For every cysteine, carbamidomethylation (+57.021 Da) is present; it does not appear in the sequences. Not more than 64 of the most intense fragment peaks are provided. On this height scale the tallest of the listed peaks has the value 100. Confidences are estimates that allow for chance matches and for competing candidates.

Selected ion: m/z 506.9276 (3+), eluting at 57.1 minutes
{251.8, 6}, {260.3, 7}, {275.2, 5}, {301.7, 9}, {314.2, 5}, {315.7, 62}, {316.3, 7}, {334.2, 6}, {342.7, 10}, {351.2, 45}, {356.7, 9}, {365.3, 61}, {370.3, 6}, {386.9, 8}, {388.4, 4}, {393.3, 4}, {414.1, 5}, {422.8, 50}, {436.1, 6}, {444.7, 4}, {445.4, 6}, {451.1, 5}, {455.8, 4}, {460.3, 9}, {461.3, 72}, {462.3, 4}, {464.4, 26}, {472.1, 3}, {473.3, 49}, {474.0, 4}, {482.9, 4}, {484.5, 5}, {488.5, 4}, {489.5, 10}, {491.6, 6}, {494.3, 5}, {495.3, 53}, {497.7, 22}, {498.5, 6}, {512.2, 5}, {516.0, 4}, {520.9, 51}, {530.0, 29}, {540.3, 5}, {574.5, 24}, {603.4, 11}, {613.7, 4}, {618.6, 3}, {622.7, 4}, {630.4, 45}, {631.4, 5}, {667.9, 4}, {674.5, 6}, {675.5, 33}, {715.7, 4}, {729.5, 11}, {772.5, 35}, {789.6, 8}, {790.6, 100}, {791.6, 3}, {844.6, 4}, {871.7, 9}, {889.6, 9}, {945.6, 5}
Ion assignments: 314.2 y2, 461.3 y3, 574.5 y4, 675.5 y5, 790.6 y6, 889.6 y7, 445.4 y7++, 275.2 b2, 388.4 b3, 251.8 b4++, 630.4 b5, 315.7 b5++, 729.5 b6, 365.3 b6++, 844.6 b7, 422.8 b7++, 945.6 b8, 473.3 b8++, 530.0 b9++, 603.4 b10++, 370.3 b3-H2O, 464.4 b8-H2O++, 520.9 b9-H2O++, 462.3 y3 iso1, 631.4 b5 iso1, 791.6 y6 iso1
Plausible peptides:
1. HHLNQVDTIFER[+10.0083] | 99%
Calculated mass: 1517.7614 Da | Precursor mass error: -0.3 ppm | Protein: Adenylosuccinate lyase (purB, Q99SX9) | Position in protein: 416-427

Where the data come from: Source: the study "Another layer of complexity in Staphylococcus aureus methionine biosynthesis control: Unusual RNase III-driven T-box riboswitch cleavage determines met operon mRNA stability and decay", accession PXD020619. The biological source of the sample is Staphylococcus aureus subsp. aureus str. Newman. Proteolysis: trypsin. Peptide fragmentation: CID. The fragment scans are low resolution (about ±0.5 m/z).